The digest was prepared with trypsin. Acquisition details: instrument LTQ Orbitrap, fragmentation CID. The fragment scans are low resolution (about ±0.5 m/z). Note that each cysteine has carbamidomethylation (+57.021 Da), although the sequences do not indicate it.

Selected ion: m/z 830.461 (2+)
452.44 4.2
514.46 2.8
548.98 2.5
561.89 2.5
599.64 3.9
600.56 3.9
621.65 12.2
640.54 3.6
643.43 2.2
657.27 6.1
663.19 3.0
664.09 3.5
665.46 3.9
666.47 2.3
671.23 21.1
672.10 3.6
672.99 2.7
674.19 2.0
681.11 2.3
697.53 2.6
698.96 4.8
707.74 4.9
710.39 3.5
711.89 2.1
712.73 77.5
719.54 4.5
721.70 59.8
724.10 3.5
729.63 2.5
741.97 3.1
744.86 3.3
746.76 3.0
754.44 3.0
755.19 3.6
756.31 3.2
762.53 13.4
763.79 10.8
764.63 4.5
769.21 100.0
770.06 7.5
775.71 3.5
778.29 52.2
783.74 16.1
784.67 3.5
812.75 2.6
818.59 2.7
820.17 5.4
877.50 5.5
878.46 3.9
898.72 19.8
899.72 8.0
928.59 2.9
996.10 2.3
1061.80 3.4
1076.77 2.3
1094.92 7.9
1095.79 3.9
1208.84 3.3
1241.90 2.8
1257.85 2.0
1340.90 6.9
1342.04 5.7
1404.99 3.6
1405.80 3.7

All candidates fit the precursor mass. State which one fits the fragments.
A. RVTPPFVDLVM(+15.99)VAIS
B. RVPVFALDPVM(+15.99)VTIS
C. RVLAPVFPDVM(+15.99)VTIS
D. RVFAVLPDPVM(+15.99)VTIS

Best fit: B
The b and y ion matches total 3 for A, 17 for B, 11 for C and 14 for D.

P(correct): 99%
Fragment assignments: 452.44: b4, 599.64: b5, 621.65: b11^2+, 665.46: y6, 671.23: b12^2+, 712.73: b13-H2O^2+, 721.70: b13^2+, 762.53: y7, 769.21: b14-H2O^2+, 778.29: b14^2+, 783.74: b7, 784.67: b7 13C, 877.50: y8, 878.46: y8 13C, 898.72: b8, 899.72: b8 13C, 1061.80: y10, 1076.77: b10-H2O, 1094.92: b10, 1095.79: b10 13C, 1208.84: y11, 1241.90: b11, 1340.90: b12, 1342.04: b12 13C, 1404.99: y13, 1405.80: y13 13C